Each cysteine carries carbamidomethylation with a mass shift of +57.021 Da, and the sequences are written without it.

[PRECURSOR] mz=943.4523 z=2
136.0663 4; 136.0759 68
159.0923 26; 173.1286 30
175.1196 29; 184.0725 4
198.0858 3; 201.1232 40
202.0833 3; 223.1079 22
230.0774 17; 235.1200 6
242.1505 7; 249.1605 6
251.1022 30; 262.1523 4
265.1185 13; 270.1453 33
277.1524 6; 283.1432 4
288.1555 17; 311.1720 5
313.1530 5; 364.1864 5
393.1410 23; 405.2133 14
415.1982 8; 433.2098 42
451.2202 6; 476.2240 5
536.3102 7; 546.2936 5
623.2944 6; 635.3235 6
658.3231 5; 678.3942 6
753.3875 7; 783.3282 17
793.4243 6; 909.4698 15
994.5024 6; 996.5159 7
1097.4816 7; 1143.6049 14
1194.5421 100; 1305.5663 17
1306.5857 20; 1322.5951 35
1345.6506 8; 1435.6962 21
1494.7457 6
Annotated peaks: 175.1196 is y1, 476.2240 is y3, 623.2944 is y4, 783.3282 is y5, 1097.4816 is y8, 1194.5421 is y9, 1322.5951 is y10, 1435.6962 is y11, 201.1232 is b2, 288.1555 is b3, 451.2202 is b4, 1305.5663 is y10-NH3, 270.1453 is b3-H2O, 433.2098 is b4-H2O, 546.2936 is b5-H2O, 173.1286 is a2, 223.1079 is int(SY-CO), 242.1505 is int(IQ), 249.1605 is int(YI-CO), 251.1022 is int(SY), 277.1524 is int(YI), 313.1530 is int(PNT), 364.1864 is int(ISY), 405.2133 is int(YIQ), 136.0759 is imm Y, 159.0923 is imm W
Possible identities:
1) SISYIQPNTVCFWDR, 99%
PTMs: only the fixed ones; Molecular formula: C85H124N22O25S; Bond coverage: 10 of 14; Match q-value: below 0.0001; Species: Mus musculus; Neutral mass: 1884.890 Da

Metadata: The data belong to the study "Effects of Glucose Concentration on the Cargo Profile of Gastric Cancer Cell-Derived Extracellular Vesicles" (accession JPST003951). Species: Mus musculus. The sample: strain: GAN-KP gastric cancer cells; material: extracellular vesicles from conditioned medium. Digestion enzyme: trypsin. Spectra from Q Exactive.